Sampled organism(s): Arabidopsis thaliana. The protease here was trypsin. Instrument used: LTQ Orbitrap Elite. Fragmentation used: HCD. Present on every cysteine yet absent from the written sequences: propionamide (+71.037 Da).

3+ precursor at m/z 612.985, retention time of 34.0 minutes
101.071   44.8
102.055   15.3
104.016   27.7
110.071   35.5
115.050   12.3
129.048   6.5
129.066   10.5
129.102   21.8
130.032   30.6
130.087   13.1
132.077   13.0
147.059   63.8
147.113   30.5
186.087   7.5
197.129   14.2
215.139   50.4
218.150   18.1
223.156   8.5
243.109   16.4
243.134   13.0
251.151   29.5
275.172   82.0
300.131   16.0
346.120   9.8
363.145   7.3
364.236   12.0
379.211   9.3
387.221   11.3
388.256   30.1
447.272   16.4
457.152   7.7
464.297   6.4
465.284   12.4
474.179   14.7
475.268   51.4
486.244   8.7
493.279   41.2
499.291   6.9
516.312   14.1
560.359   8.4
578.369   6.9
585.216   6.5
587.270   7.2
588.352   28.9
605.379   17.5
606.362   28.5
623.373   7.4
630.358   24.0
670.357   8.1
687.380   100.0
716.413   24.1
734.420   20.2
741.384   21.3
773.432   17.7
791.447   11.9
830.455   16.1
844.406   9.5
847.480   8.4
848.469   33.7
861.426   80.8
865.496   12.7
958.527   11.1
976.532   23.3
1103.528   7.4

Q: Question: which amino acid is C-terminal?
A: Lysine, symbol K.

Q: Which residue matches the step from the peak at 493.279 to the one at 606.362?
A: Difference 113.083, in line with leucine or isoleucine (L/I) (residue mass 113.084).

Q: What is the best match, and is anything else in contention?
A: EILHIQGGQCGNQIGAK - 99%

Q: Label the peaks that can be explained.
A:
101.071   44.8 imm. Q
102.055   15.3 a1
104.016   27.7 ?
110.071   35.5 imm. H
115.050   12.3 int. GG
129.048   6.5 ?
129.066   10.5 int. GA
129.102   21.8 y1-H2O
130.032   30.6 ?
130.087   13.1 y1-NH3
132.077   13.0 ?
147.059   63.8 ?
147.113   30.5 y1
186.087   7.5 int. QG
197.129   14.2 ?
215.139   50.4 a2
218.150   18.1 y2
223.156   8.5 int. LH-CO
243.109   16.4 int. NQ
243.134   13.0 b2
251.151   29.5 int. LH
275.172   82.0 y3
300.131   16.0 int. GNQ
346.120   9.8 int. CGN
363.145   7.3 ?
364.236   12.0 int. ILH
379.211   9.3 int. HIQ
387.221   11.3 b7-H2O++
388.256   30.1 y4
447.272   16.4 ?
457.152   7.7 ?
464.297   6.4 ?
465.284   12.4 a4
474.179   14.7 int. QCGN
475.268   51.4 b4-H2O
486.244   8.7 ?
493.279   41.2 b4
499.291   6.9 y5-NH3
516.312   14.1 y5
560.359   8.4 ?
578.369   6.9 a5
585.216   6.5 ?
587.270   7.2 ?
588.352   28.9 b5-H2O
605.379   17.5 ?
606.362   28.5 b5
623.373   7.4 ?
630.358   24.0 y6
670.357   8.1 y7-NH3
687.380   100.0 y7
716.413   24.1 b6-H2O
734.420   20.2 b6
741.384   21.3 ?
773.432   17.7 b7-H2O
791.447   11.9 b7
830.455   16.1 b8-H2O
844.406   9.5 y8-NH3
847.480   8.4 ?
848.469   33.7 b8
861.426   80.8 y8
865.496   12.7 ?
958.527   11.1 ?
976.532   23.3 b9
1103.528   7.4 y11

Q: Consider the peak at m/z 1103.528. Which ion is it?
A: m/z: 1103.528 | Ion: y11 | Description: the last 11 residues (GGQCGNQIGAK), charge 1+

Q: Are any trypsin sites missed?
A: There are none.

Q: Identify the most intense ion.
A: The ion at m/z 687.380 is y7, corresponding to the last 7 residues (GNQIGAK), charge 1+.